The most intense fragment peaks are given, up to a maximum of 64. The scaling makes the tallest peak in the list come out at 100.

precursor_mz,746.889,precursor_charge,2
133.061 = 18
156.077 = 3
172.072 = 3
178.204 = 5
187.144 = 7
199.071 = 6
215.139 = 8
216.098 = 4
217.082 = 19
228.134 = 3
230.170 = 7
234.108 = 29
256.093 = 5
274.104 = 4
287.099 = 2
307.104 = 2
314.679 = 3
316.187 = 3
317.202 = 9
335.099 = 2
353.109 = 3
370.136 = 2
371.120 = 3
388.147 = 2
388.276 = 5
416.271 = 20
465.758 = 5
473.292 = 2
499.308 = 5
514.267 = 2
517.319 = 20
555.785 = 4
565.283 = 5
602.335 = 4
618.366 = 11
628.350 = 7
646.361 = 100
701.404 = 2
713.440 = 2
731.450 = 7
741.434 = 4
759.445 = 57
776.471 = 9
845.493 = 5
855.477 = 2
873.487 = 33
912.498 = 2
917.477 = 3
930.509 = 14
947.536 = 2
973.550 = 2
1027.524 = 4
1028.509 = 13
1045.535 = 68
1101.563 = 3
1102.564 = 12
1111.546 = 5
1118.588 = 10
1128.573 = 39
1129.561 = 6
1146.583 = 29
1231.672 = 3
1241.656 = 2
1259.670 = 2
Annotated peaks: 133.061 (y1) | 172.072 (int(NG)) | 187.144 (int(TI-28)) | 215.139 (int(TI)) | 216.098 (y2-18) | 217.082 (y2-17) | 228.134 (int(LN)) | 230.170 (tag ion) | 234.108 (y2) | 256.093 (int(GDT-18)) | 274.104 (int(GDT)) | 287.099 (int(NGD)) | 316.187 (int(TIT)) | 317.202 (b1) | 388.147 (int(NGDT)) | 388.276 (a2) | 416.271 (b2) | 499.308 (b3-18) | 517.319 (b3) | 618.366 (a4) | 628.350 (b4-18) | 646.361 (b4) | 731.450 (a5) | 741.434 (b5-18) | 759.445 (b5) | 845.493 (a6) | 855.477 (b6-18) | 873.487 (b6) | 912.498 (b7-18) | 930.509 (b7) | 1027.524 (b8-18) | 1028.509 (b8-17) | 1045.535 (b8) | 1118.588 (a9) | 1128.573 (b9-18) | 1129.561 (b9-17) | 1146.583 (b9) | 1231.672 (a10) | 1241.656 (b10-18) | 1259.670 (b10)
Suggested sequence: (+229.16)-SVTELNGDTITN, probability 99%
Modifications: a TMT 6/10/11-plex tag on the N-terminus; Chemical formula: C59[13C]4H106N15[15N]O25; Calculated mass: 1491.7620 Da; Share of listed intensity explained: 87%; Protein: Fatty acid-binding protein, liver (Fabp1, P12710); Protein positions: 100-111; Peptide ends: one end was not made by the enzyme; Order not fixed by the main ion series: none

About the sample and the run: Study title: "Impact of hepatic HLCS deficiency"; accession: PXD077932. Sample organism: Mus musculus. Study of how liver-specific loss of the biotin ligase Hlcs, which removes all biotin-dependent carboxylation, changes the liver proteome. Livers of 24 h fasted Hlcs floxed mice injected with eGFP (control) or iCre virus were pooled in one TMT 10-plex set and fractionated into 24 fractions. Conditions of this sample: run type: fraction series; material: liver; genotype: Hlcs floxed; time: 24 h fasted; tmt mix: eGFP-injected control and iCre-injected Hlcs liver knockout; fraction: 23. Proteins were proteolysed with trypsin. Acquired on Orbitrap Fusion Lumos with HCD.